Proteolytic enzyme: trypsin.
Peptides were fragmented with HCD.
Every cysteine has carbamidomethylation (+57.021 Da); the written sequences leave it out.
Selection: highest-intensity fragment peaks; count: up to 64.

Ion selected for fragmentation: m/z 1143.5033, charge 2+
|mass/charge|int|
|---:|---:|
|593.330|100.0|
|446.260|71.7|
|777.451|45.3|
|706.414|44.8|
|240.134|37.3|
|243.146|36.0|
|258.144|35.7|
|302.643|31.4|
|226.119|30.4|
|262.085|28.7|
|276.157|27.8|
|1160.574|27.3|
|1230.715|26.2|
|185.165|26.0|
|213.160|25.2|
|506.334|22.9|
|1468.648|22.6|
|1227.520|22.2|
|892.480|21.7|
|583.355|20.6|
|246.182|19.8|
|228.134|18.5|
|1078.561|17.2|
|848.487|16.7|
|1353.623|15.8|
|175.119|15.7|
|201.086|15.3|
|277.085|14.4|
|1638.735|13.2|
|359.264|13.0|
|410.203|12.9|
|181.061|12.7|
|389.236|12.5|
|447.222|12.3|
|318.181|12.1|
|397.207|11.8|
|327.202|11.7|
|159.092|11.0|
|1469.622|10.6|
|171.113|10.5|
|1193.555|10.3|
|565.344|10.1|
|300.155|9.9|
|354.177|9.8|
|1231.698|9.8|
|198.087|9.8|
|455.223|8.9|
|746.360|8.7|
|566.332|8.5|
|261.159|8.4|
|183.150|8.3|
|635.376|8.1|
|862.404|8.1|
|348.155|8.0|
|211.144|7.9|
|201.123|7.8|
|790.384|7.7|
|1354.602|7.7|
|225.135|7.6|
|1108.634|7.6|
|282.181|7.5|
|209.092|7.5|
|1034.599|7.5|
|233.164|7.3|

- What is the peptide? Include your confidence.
  GSINM(ox)EGLDCDWDAIFGLEK
Assignment confidence: 99%

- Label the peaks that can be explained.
  y5 at 593.33, y4 at 446.26, y7 at 777.45, y6 at 706.41, b3-H2O at 240.13, b3 at 258.14, int. NM(ox) at 262.09, y2 at 276.16, y12 at 1468.65, y8 at 892.48, int. IN at 228.13, y9 at 1078.56, y11 at 1353.62, int. M(ox)E at 277.09, y14 at 1638.74, y3 at 389.24, int. DAIF at 447.22, int. IFG at 318.18, Imm-W at 159.09, int. GL at 171.11, int. EGL at 300.16, b4-H2O at 354.18, b5-CH4SO at 455.22, int. IF at 261.16, int. SI at 201.12, int. IF-CO at 233.16

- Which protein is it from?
  phosphoenolpyruvate carboxykinase (GTP) (I3NX80), residues 585 to 604; the same sequence is also encoded elsewhere (other genes: 1).

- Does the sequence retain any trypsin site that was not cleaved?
  No missed cleavages.